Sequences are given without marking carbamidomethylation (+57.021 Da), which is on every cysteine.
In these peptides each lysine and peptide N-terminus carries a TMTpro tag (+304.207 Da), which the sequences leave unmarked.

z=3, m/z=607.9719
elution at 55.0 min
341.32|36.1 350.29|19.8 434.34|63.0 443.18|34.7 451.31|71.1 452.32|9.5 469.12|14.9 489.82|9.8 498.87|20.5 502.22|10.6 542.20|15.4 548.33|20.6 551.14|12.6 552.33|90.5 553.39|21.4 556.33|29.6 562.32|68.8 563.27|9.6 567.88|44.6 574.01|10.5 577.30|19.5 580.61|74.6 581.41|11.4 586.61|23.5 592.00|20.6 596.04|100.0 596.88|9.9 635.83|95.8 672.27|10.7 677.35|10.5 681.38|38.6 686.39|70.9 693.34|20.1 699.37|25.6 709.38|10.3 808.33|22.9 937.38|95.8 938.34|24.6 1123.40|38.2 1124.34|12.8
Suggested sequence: CDIDEWM[Oxidation]TK
P(correct): 0.99
Next best: nothing close
Formula: C66[13C]14H126N14[15N]4O25S2
Calculated mass: 1820.8934 Da
Error: +0.3 ppm
Share of listed intensity explained: 62%
Bonds covered: 6 of 8
From protein: Retinoschisin (RS1, O15537)
Protein's organism: Homo sapiens
Precursor neutral mass: 1820.894 Da
Residues the ladder does not order: C1-I3
Peaks accounted for:
341.32|36.1(?) 350.29|19.8(y3++) 434.34|63.0(?) 443.18|34.7(y4++) 451.31|71.1(y1) 452.32|9.5(y1 M+1) 469.12|14.9(b5++) 489.82|9.8(?) 498.87|20.5(y5-H2O++) 502.22|10.6(?) 542.20|15.4(?) 548.33|20.6(?) 551.14|12.6(?) 552.33|90.5(y2) 553.39|21.4(y2 M+1) 556.33|29.6(y6-H2O++) 562.32|68.8(b6++) 563.27|9.6(?) 567.88|44.6(?) 574.01|10.5(?) 577.30|19.5(?) 580.61|74.6(?) 581.41|11.4(?) 586.61|23.5(?) 592.00|20.6(?) 596.04|100.0(?) 596.88|9.9(?) 635.83|95.8(b7++) 672.27|10.7(?) 677.35|10.5(b8-H2O++) 681.38|38.6(y3-H2O) 686.39|70.9(b8++) 693.34|20.1(b3) 699.37|25.6(y3) 709.38|10.3(?) 808.33|22.9(b4) 937.38|95.8(b5) 938.34|24.6(b5 M+1) 1123.40|38.2(b6) 1124.34|12.8(b6 M+1)

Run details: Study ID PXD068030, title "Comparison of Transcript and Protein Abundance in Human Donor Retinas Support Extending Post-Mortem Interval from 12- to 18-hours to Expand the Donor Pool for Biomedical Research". The analysed material came from Homo sapiens. Sample details: material: retina (macular punch inferior to fovea); mixed in multiplex: post-mortem interval 12 h and 18 h, 7 donors; fraction: high pH fraction 22% acetonitrile. Peptides were produced with trypsin as the protease. The instrument in this experiment was Orbitrap Eclipse; ions were fragmented by CID. Fragment tolerance: 0.5 m/z.